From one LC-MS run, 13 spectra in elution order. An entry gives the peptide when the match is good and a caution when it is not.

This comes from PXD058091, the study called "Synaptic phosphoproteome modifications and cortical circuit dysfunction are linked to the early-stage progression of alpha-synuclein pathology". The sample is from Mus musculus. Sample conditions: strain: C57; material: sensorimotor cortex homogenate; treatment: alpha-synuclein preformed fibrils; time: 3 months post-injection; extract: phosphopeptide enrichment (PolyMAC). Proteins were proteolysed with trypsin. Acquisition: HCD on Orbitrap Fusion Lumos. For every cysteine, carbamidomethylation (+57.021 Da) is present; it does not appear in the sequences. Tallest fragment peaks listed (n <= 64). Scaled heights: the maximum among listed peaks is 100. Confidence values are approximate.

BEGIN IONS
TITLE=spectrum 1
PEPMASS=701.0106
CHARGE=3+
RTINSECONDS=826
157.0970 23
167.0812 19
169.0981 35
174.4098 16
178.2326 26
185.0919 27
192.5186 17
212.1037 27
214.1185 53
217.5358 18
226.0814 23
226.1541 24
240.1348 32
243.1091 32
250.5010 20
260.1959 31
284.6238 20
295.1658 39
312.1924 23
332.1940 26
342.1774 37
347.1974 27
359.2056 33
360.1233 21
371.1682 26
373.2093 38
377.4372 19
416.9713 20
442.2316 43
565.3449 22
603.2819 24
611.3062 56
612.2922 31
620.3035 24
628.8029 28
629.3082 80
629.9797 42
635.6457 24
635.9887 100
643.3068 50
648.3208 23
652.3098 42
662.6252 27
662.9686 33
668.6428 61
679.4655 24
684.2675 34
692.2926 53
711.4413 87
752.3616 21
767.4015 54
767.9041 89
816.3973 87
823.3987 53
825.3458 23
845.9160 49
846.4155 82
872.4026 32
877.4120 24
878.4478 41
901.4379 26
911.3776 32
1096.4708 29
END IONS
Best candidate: VNQQPNANDKNS[Phospho]PPKEIK (very likely)
Matched peaks: y2+ 260.1959 | y6+ 711.4413 | y7+ 878.4478 | y14++ 816.3973 | b2+ 214.1185 | b3+ 342.1774 | b7+ 752.3616 | b11++ 612.2922 | y14-H3PO4++ 767.4015 | b11-H2O++ 603.2819 | int(NQQ) 371.1682 | y14-H3PO4++ M+1 767.9041

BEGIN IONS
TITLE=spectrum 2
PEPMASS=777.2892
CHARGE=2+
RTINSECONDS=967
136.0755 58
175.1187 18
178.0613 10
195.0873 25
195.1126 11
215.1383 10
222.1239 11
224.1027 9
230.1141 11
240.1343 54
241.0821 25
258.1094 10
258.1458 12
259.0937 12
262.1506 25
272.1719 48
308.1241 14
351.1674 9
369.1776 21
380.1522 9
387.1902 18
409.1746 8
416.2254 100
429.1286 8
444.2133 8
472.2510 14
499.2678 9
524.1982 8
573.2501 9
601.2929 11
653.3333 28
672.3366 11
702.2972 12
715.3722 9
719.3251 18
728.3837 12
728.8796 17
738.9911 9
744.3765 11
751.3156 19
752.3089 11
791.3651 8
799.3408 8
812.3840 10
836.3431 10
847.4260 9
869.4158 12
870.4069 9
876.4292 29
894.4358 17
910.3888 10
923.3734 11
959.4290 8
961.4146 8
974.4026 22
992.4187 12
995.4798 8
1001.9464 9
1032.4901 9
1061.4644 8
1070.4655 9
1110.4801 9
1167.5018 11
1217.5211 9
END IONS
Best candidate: SGYSS[Phospho]PGSPGT[Phospho]PGSR (likely); SGYS[Phospho]SPGSPGT[Phospho]PGSR (long shot)
Matched peaks for the first candidate: y1+ 175.1187 | y2+ 262.1506 | y4+ 416.2254 | y7+ 751.3156 | y10+ 992.4187 | b3+ 308.1241 | y7-H3PO4+ 653.3333 | y10-H3PO4+ 894.4358 | y10-H2O+ 974.4026 | Imm-Y 136.0755

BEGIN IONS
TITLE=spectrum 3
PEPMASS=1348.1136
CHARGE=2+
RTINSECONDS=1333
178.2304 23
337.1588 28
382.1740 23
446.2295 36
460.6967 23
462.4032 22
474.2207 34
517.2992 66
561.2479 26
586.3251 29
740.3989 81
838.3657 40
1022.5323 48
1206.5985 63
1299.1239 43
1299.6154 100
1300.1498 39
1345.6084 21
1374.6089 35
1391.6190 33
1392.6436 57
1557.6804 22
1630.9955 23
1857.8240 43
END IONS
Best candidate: GAHAHSGPTSAGSSSVPSPGQPGS[Phospho]PSVSK (very likely)
Matched peaks: y5+ 517.2992 | y8+ 838.3657 | b4+ 337.1588 | b5+ 474.2207 | b6+ 561.2479 | b16+ 1391.6190 | b21+ 1857.8240 | y13-H3PO4+ 1206.5985 | b18-H2O+ 1557.6804 | p-H3PO4++ 1299.1239 | p-H3PO4++ M+1 1299.6154

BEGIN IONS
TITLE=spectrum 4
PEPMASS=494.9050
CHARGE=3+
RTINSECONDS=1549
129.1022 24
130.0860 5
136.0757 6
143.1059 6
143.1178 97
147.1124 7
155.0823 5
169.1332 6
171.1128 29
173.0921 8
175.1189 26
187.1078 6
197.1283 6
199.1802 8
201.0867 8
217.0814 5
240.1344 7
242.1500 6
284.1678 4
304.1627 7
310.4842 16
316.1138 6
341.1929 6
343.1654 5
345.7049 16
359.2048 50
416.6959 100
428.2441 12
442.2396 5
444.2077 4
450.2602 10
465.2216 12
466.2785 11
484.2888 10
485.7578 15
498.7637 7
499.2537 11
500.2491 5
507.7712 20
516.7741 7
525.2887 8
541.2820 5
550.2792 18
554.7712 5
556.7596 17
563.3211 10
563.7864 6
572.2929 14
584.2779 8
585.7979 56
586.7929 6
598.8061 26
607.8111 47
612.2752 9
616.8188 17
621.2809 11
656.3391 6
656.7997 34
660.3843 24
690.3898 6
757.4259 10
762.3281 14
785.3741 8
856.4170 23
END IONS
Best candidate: GLAEDVTRTT[Phospho]PSR (very likely); GLAEDVTRT[Phospho]TPSR (long shot)
Matched peaks for the first candidate: y1+ 175.1189 | y3+ 359.2048 | y9++ 556.7596 | y10++ 621.2809 | y11++ 656.7997 | b2+ 171.1128 | b3+ 242.1500 | y3-H2O+ 341.1929 | y4-H3PO4+ 442.2396 | y8-H3PO4++ 450.2602 | y9-H3PO4++ 507.7712 | y10-H3PO4++ 572.2929 | y10-H2O++ 612.2752 | y11-H3PO4++ 607.8111 | a2+ 143.1178 | int(AED) 316.1138

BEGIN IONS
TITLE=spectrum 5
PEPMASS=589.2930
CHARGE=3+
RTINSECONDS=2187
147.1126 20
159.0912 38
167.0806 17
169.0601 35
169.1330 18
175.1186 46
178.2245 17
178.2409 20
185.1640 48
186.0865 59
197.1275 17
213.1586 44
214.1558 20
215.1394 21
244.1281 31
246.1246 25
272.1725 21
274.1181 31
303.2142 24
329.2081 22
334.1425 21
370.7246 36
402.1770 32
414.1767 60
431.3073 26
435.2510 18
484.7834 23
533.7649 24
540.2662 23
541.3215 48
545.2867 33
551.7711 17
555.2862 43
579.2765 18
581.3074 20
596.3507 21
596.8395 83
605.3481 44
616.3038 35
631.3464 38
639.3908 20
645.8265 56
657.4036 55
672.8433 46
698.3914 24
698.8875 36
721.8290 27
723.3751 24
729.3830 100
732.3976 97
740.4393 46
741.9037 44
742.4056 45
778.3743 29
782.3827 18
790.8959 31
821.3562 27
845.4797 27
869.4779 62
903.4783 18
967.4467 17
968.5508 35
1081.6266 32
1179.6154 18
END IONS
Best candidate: ANSWQLVET[Phospho]PEKRK (near certain)
Matched peaks: y1+ 147.1126 | y2+ 303.2142 | y3+ 431.3073 | y5+ 657.4036 | y5++ 329.2081 | y7+ 967.4467 | y8++ 533.7649 | y9+ 1179.6154 | y12++ 790.8959 | b2+ 186.0865 | y5-H2O+ 639.3908 | y6-H3PO4+ 740.4393 | y6-H3PO4++ 370.7246 | y7-H3PO4+ 869.4779 | y7-H3PO4++ 435.2510 | y8-H3PO4+ 968.5508 | y8-H3PO4++ 484.7834 | y9-H3PO4+ 1081.6266 | y9-H3PO4++ 541.3215 | y9-H2O++ 581.3074 | y10-H3PO4++ 605.3481 | y10-NH3++ 645.8265 | y11-H3PO4++ 698.3914 | y12-H3PO4++ 741.9037 | b2-NH3+ 169.0601 | b7-NH3+ 782.3827 | int(LV-CO) 185.1640 | int(LV) 213.1586 | int(SW-CO) 246.1246 | int(SW) 274.1181 | int(SWQ) 402.1770 | Imm-W 159.0912 | y11-H3PO4++ M+1 698.8875 | y12-H3PO4++ M+1 742.4056

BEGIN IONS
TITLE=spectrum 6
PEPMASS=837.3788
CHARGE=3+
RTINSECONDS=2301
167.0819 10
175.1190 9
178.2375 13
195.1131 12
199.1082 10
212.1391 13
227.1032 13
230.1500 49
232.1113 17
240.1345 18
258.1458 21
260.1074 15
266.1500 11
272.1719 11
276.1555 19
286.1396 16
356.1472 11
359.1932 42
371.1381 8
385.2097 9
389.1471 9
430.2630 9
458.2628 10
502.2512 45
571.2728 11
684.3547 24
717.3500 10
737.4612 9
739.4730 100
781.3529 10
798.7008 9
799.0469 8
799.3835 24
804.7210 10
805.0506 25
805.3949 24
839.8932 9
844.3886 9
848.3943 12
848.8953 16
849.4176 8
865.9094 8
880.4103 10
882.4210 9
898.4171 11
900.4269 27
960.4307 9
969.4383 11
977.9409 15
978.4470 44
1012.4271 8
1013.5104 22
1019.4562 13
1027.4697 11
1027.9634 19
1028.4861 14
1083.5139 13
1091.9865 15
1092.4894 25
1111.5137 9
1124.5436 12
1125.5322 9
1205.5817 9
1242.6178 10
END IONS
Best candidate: TKEVCVSGGDHTQLTDLS[Phospho]PEEK (near certain)
Matched peaks: y2+ 276.1555 | y4+ 502.2512 | b2+ 230.1500 | b3+ 359.1932 | b4+ 458.2628 | y2-H2O+ 258.1458 | y5-H3PO4+ 571.2728 | y5-H3PO4++ 286.1396 | y6-H3PO4+ 684.3547 | y7-H3PO4+ 799.3835 | y9-H3PO4+ 1013.5104 | y11-H3PO4+ 1242.6178 | y16-H3PO4++ 848.3943 | y18-H3PO4++ 977.9409 | y19-H3PO4++ 1027.4697 | b2-H2O+ 212.1391 | b8-NH3+ 844.3886 | b9-H2O+ 900.4269 | a4+ 430.2630 | p-H3PO4+++ 804.7210 | int(PE-CO) 199.1082 | int(PE) 227.1032 | int(VC-CO) 232.1113 | int(VC) 260.1074 | int(PEE) 356.1472 | int(EVC-H2O) 371.1381 | int(EVC) 389.1471 | p-H3PO4+++ M+1 805.0506 | y16-H3PO4++ M+1 848.8953 | y19-H3PO4++ M+1 1027.9634

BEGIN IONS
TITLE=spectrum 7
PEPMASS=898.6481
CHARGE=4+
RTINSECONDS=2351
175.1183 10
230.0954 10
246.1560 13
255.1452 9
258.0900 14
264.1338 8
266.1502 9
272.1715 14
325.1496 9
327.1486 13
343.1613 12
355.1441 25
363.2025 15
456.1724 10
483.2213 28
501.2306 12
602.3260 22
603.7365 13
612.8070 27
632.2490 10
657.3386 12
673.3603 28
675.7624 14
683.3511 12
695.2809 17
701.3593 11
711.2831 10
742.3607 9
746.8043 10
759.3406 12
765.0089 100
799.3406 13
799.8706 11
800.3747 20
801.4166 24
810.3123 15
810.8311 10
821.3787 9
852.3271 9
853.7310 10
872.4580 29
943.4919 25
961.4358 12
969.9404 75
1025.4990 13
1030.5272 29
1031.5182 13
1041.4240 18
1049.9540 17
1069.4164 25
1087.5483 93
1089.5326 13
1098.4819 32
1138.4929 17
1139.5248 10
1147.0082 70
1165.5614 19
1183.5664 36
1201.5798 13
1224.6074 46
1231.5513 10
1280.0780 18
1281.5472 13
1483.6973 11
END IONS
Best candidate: GTPSGTPATS[Phospho]PPPAPPCPQDDCVHGSAAQASATAPR (very likely); GTPSGTPAT[Phospho]SPPPAPPCPQDDCVHGSAAQASATAPR (long shot)
Matched peaks for the first candidate: y1+ 175.1183 | y2+ 272.1715 | y6+ 602.3260 | y7+ 673.3603 | y8+ 801.4166 | y9+ 872.4580 | y10+ 943.4919 | y11+ 1030.5272 | y12+ 1087.5483 | y13+ 1224.6074 | y13++ 612.8070 | y15+ 1483.6973 | y15++ 742.3607 | y16++ 799.8706 | y19++ 969.9404 | y20++ 1049.9540 | y21++ 1098.4819 | y22++ 1147.0082 | y22+++ 765.0089 | b4+ 343.1613 | b6+ 501.2306 | y2-NH3+ 255.1452 | y22-NH3++ 1138.4929 | b4-H2O+ 325.1496 | b6-H2O+ 483.2213 | b14-H3PO4+ 1201.5798 | int(PC-CO) 230.0954 | int(PC) 258.0900 | int(PPA) 266.1502 | int(PPC) 355.1441 | int(PPPA) 363.2025 | int(PQDD) 456.1724 | int(PPCPQD) 695.2809 | y16++ M+1 800.3747

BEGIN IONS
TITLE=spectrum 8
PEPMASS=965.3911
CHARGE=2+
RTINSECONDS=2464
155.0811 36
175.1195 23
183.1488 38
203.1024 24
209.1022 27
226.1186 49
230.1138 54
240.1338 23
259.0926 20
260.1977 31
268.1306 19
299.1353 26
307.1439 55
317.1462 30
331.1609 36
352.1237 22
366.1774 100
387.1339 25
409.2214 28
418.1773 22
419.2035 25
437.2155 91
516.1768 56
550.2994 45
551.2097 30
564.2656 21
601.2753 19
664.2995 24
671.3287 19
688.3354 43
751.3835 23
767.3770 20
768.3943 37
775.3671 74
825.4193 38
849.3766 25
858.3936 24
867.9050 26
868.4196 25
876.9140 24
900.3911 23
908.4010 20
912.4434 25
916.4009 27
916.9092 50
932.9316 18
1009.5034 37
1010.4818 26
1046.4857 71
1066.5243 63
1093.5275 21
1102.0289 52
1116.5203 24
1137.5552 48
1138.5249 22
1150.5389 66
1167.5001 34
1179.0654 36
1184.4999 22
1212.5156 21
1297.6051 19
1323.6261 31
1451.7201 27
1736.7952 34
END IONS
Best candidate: LDHALS[Phospho]S[Phospho]PSSPCEEIK (very likely)
Matched peaks: y2+ 260.1977 | y6+ 775.3671 | y9+ 1046.4857 | b3+ 366.1774 | b4+ 437.2155 | b5+ 550.2994 | b4-H2O+ 419.2035 | a4+ 409.2214 | p-H3PO4++ 916.4009 | int(PCE) 387.1339 | int(PCEE) 516.1768 | p-H3PO4++ M+1 916.9092

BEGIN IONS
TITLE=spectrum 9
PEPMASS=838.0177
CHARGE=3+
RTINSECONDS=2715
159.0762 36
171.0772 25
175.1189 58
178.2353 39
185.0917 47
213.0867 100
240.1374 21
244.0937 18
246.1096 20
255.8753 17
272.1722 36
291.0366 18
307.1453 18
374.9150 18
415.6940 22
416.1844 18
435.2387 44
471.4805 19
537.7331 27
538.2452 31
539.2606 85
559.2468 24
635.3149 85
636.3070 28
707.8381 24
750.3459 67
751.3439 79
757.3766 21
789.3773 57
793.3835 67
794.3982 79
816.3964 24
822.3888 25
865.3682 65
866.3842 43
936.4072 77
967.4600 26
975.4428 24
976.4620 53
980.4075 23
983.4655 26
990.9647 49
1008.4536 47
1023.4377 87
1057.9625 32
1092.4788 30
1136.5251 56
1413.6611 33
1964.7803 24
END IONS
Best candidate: GEPDPERSS[Phospho]PPM[Oxidation]LSADDAEYPR (likely); GEPDPERS[Phospho]SPPM[Oxidation]LSADDAEYPR (long shot)
Matched peaks for the first candidate: y1+ 175.1189 | y2+ 272.1722 | y3+ 435.2387 | y5+ 635.3149 | y6+ 750.3459 | y7+ 865.3682 | y8+ 936.4072 | y9+ 1023.4377 | y10+ 1136.5251 | y13-CH4SO+ 1413.6611 | y18-H3PO4++ 1008.4536 | a2+ 159.0762

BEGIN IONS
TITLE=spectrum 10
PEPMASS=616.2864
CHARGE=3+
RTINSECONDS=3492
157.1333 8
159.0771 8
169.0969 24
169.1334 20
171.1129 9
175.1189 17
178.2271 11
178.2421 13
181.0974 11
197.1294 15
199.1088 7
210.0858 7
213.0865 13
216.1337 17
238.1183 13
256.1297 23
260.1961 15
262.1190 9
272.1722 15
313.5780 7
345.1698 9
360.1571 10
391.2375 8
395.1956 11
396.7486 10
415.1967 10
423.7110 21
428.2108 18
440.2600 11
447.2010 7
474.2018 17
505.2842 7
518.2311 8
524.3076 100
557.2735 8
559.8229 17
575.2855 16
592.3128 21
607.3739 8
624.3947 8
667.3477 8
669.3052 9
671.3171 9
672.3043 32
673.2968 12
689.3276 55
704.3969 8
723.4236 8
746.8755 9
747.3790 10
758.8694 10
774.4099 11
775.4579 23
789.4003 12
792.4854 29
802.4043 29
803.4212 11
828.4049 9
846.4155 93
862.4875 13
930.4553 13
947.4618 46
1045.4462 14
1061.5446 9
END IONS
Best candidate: KSPDFNLTGS[Phospho]QSNMLK (near certain)
Matched peaks: y2+ 260.1961 | y3+ 391.2375 | y4+ 505.2842 | y5+ 592.3128 | y9+ 1045.4462 | b2+ 216.1337 | b4+ 428.2108 | b5+ 575.2855 | b6+ 689.3276 | b6++ 345.1698 | b7+ 802.4043 | y7-H3PO4+ 789.4003 | y7-H3PO4++ 395.1956 | y8-H3PO4+ 846.4155 | y8-H3PO4++ 423.7110 | y9-H3PO4+ 947.4618 | b2-NH3+ 199.1088 | b5-H2O+ 557.2735 | b6-H2O+ 671.3171 | b6-NH3+ 672.3043 | a7+ 774.4099 | int(TG) 159.0771 | int(PD) 213.0865 | int(FN) 262.1190 | int(PDF) 360.1571 | int(PDFN) 474.2018

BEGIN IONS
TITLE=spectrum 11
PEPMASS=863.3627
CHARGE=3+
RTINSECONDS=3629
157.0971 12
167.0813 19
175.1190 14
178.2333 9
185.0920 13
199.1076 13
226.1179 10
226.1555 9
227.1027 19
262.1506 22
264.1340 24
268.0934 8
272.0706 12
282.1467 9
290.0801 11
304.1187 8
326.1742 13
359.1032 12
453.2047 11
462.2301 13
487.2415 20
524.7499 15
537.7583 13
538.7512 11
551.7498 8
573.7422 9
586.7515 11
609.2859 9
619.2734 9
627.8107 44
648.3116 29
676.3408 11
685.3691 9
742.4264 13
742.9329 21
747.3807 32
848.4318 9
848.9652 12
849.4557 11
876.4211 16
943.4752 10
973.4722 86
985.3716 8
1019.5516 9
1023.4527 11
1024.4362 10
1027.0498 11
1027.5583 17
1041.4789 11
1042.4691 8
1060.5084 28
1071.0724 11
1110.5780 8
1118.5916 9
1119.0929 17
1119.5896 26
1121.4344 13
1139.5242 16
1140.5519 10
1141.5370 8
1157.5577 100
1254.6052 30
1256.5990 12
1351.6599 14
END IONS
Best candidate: ECSLS[Phospho]PKSTS[Phospho]PPPSPEVWAESR (long shot); ECS[Phospho]LS[Phospho]PKSTSPPPSPEVWAESR (long shot); ECSLS[Phospho]PKS[Phospho]TSPPPSPEVWAESR (long shot); ECS[Phospho]LSPKSTS[Phospho]PPPSPEVWAESR (long shot)
Matched peaks for the first candidate: y1+ 175.1190 | y2+ 262.1506 | y4+ 462.2301 | y5+ 648.3116 | y6+ 747.3807 | y7+ 876.4211 | y8+ 973.4722 | y8++ 487.2415 | y9+ 1060.5084 | y10+ 1157.5577 | y11+ 1254.6052 | y11++ 627.8107 | y12+ 1351.6599 | y12++ 676.3408 | b2+ 290.0801 | b2-H2O+ 272.0706 | b3-H2O+ 359.1032 | int(PS-CO) 157.0971 | int(PS-H2O) 167.0813 | int(PS) 185.0920 | int(PE-CO) 199.1076 | int(PK) 226.1555 | int(PE) 227.1027 | int(PPS-H2O) 264.1340 | int(PPS) 282.1467

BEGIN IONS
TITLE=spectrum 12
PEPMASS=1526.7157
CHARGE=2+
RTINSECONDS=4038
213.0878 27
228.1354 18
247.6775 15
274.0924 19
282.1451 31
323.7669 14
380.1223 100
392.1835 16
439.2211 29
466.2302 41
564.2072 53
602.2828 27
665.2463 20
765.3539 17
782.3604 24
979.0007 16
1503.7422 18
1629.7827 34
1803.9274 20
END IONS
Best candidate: QVVEYYASQGISPGAPRPSTPAMTPSPS[Phospho]P (toss-up)
Matched peaks: y3+ 380.1223 | y5+ 564.2072 | y6+ 665.2463 | b2+ 228.1354 | b6+ 782.3604 | b17+ 1803.9274 | y3-H3PO4+ 282.1451 | y5-H3PO4+ 466.2302 | b4-NH3+ 439.2211 | b5-NH3+ 602.2828 | b6-NH3+ 765.3539 | b16-H2O+ 1629.7827 | int(VEY) 392.1835

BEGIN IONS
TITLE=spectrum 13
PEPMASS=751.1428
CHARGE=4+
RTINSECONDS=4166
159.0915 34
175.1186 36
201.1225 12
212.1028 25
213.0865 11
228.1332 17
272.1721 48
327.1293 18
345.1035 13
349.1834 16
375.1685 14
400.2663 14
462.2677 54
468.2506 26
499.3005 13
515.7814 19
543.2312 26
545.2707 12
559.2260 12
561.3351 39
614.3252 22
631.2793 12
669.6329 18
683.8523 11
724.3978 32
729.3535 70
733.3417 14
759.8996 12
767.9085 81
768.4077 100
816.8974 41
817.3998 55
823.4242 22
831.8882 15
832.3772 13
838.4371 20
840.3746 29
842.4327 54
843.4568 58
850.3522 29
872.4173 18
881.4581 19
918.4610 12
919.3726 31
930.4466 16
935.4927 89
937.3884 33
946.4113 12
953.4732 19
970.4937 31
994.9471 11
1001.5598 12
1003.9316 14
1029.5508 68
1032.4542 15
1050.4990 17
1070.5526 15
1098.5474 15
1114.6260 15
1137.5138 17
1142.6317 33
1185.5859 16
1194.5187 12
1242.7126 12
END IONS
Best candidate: LIRPEYAWIVQPAS[Phospho]GAVSDRPGASPKR (toss-up); LIRPEYAWIVQPASGAVSDRPGAS[Phospho]PKR (long shot); LIRPEYAWIVQPASGAVS[Phospho]DRPGASPKR (long shot)
Matched peaks for the first candidate: y1+ 175.1186 | y3+ 400.2663 | y10+ 1070.5526 | y16++ 816.8974 | y18++ 930.4466 | b7+ 843.4568 | b8+ 1029.5508 | b9+ 1142.6317 | y14-H3PO4++ 683.8523 | y16-H3PO4++ 767.9085 | y18-H3PO4++ 881.4581 | b15-H2O++ 872.4173 | b21-NH3++ 1185.5859 | a8+ 1001.5598 | int(GAV) 228.1332 | Imm-W 159.0915 | y16-H3PO4++ M+1 768.4077 | y16++ M+1 817.3998
Probably mixed in: HGGYQPSDEHKTDLNPDNLQGGDDLDPNYVLSSR, charge 5, m/z 751.55; its peaks: y3+ 349.1834 | y4+ 462.2677 | b5+ 543.2312 | y5+ 561.3351 | y6+ 724.3978 | y7+ 838.4371 | y8+ 935.4927